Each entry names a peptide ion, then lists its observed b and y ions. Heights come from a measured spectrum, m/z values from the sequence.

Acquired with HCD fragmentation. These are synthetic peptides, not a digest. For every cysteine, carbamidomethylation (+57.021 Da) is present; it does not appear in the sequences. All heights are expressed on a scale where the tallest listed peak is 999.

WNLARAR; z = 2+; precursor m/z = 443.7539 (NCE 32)
175.119	999	y1
237.151	75	y4^2
246.156	350	y2
293.693	420	y5^2
301.130	805	b2
350.714	719	y6^2
356.698	143	b6^2
402.257	93	y3
414.214	171	b3
473.294	430	y4
485.251	28	b4
586.378	507	y5
641.352	342	b5
700.421	645	y6
712.389	230	b6

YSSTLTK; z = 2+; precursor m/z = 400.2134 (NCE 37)
147.113	435	y1
248.160	999	y2
251.103	77	b2
361.245	310	y3
462.292	142	y4
549.324	238	y5
636.356	450	y6

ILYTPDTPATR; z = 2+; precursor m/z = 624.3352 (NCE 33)
175.119	48	y1
227.175	678	b2
273.156	3	y5^2
276.167	8	y2
347.204	6	y3
379.196	437	y7^2
390.239	134	b3
429.719	104	y8^2
444.257	136	y4
491.286	66	b4
511.251	5	y9^2
545.304	528	y5
660.331	80	y6
757.384	999	y7
804.414	4	b7
858.432	292	y8
1021.495	484	y9
1134.579	39	y10

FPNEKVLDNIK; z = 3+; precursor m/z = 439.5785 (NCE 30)
147.113	158	y1
245.128	48	b2
260.197	47	y2
301.679	11	y5^2
351.213	19	y6^2
359.171	10	b3
374.240	133	y3
415.261	49	y7^2
472.248	9	b8^2
479.782	39	y8^2
488.214	36	b4
489.267	211	y4
529.269	8	b9^2
536.803	338	y9^2
585.330	999	y10^2
602.351	397	y5
616.309	47	b5
701.419	243	y6
715.377	7	b6
829.514	121	y7
958.557	95	y8
1072.600	53	y9

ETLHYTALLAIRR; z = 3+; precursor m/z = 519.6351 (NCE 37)
175.119	258	y1
231.098	61	b2
258.174	12	y4^2
314.716	29	y5^2
331.220	25	y2
371.258	38	y6^2
406.777	62	y7^2
444.304	38	y3
457.301	336	y8^2
481.241	30	b4
515.341	101	y4
538.832	999	y9^2
607.362	469	y10^2
628.425	53	y5
663.904	144	y11^2
714.428	27	y12^2
741.509	29	y6
812.547	32	y7
816.389	19	b7
913.594	46	y8
929.473	11	b8
1076.657	23	y9

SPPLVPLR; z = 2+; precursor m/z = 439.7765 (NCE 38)
175.119	238	y1
185.092	160	b2
347.734	97	y6^2
385.256	192	y3
396.261	57	y7^2
484.324	118	y4
597.408	120	y5
694.461	999	y6

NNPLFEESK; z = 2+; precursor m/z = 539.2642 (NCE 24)
147.113	19	y1
229.093	428	b2
234.145	48	y2
326.146	28	b3
363.187	22	y3
425.221	368	y7^2
439.230	14	b4
482.243	69	y8^2
492.230	89	y4
586.298	7	b5
639.298	182	y5
752.383	68	y6
849.435	999	y7
963.478	7	y8

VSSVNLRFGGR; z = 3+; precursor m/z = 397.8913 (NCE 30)
175.119	59	y1
187.108	50	b2
289.162	14	y3
353.211	13	y6^2
410.233	46	y7^2
436.230	33	y4
459.767	62	y8^2
503.283	484	y9^2
546.799	999	y10^2

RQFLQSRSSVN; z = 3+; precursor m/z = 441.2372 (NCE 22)
133.061	329	y1
216.621	2	b3^2
232.129	8	y2
273.163	21	b4^2
285.167	18	b2
337.193	13	b5^2
389.196	5	y7^2
406.193	2	y4
432.235	124	b3
458.759	16	b7^2
502.275	8	b8^2
519.272	1	y9^2
545.319	63	b4
545.791	125	b9^2
595.325	999	b10^2
649.326	52	y6
673.378	6	b5
777.385	30	y7

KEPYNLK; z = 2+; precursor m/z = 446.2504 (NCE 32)
147.113	316	y1
258.145	141	b2
260.197	121	y2
317.682	105	y5^2
374.240	236	y3
518.261	29	b4
537.303	120	y4
632.304	48	b5
634.356	999	y5
745.388	227	b6
763.398	186	y6

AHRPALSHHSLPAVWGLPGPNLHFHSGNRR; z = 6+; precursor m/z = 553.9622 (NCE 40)
175.119	876	y1
197.110	42	y5^3
209.103	232	b2
337.506	59	y8^3
363.691	87	y6^2
365.204	195	b3
413.215	48	y10^3
435.738	54	b8^2
437.226	290	y7^2
445.566	276	y11^3
464.573	201	y12^3
496.924	400	y13^3
504.268	375	b9^2
505.755	432	y8^2
533.294	170	b5
547.784	658	b10^2
562.297	282	y9^2
589.316	202	y5
604.326	678	b11^2
619.318	304	y10^2
643.352	62	b18^3
652.852	241	b12^2
667.845	494	y11^2
688.371	643	b13^2
696.356	999	y12^2
733.410	69	b7
737.905	116	b14^2
744.882	584	y13^2
801.424	66	y14^2
859.455	91	b16^2
870.469	519	b8